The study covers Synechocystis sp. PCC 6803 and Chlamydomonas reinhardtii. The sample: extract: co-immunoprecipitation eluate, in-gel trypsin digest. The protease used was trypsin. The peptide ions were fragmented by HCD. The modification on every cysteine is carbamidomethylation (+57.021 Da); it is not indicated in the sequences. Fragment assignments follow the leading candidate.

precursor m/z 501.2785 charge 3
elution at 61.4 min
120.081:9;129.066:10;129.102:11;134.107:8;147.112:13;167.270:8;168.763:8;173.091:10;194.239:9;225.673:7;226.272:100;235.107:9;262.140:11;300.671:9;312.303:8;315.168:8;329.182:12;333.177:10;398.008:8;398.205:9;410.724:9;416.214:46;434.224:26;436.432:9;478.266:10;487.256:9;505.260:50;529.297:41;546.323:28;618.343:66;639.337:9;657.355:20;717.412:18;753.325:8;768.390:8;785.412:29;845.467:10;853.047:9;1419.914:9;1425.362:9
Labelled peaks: 147.112 y1 +K, 262.140 y2 +D, 333.177 y3 +A, 434.224 y4 +T, 505.260 y5 +A, 618.343 y6 +L, 717.412 y7 +V, 845.467 y8 +Q, 416.214 b4, 529.297 b5 +I, 657.355 b6 +Q, 329.182 b6++, 785.412 b7 +Q, 129.102 y1-H2O, 315.168 y3-H2O, 300.671 y6-H2O++, 478.266 y9-H2O++, 398.205 b4-H2O, 768.390 b7-NH3, 173.091 internal-AT
Top hit: KATDIQQVLATADK [99%]
Modifications: none; Molecular formula: C64H112N18O23; Monoisotopic mass: 1500.8148 Da; Bonds covered: 10 of 13; Source protein: Eukaryotic translation initiation factor 3 subunit G (CHLRE_06g269450v5, A0A2K3DN75); Taxon: Chlamydomonas reinhardtii